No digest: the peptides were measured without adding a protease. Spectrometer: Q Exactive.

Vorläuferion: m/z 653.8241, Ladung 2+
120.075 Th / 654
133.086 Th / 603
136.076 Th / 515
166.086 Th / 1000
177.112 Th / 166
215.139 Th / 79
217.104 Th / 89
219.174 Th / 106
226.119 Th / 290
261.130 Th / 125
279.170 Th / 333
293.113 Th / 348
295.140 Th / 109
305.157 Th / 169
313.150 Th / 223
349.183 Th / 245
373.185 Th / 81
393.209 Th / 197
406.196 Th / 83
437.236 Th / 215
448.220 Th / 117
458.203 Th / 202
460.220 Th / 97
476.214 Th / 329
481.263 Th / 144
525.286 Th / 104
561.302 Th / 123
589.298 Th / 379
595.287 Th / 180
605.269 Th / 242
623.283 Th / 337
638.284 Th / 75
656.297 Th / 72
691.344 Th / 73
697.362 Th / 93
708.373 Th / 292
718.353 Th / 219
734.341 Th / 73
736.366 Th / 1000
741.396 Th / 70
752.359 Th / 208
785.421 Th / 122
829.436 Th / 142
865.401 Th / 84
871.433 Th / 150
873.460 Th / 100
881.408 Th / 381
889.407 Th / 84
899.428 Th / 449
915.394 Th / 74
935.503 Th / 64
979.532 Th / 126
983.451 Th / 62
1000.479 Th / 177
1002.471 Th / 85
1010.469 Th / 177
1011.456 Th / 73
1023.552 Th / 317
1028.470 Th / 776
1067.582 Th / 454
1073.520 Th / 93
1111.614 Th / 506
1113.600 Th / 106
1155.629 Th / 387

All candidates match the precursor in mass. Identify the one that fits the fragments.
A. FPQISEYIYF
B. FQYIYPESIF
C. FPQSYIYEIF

Candidate C, FPQSYIYEIF.

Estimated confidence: very strong, 99%
Fragment ions:
- Imm-Y, 136.076
- y1+, 166.086
- y2+, 279.170
- int(PQS-H2O), 295.140
- int(PQS), 313.150
- b3+, 373.185
- int(IYE), 406.196
- b4+, 460.220
- int(PQSY), 476.214
- int(PQSYI), 589.298
- a5+, 595.287
- b5-H2O+, 605.269
- b5+, 623.283
- a6+, 708.373
- b6-H2O+, 718.353
- b6+, 736.366
- int(PQSYIY), 752.359
- a7+, 871.433
- b7+, 899.428
- a8+, 1000.479
- b8-H2O+, 1010.469
- b8-NH3+, 1011.456
- b8+, 1028.470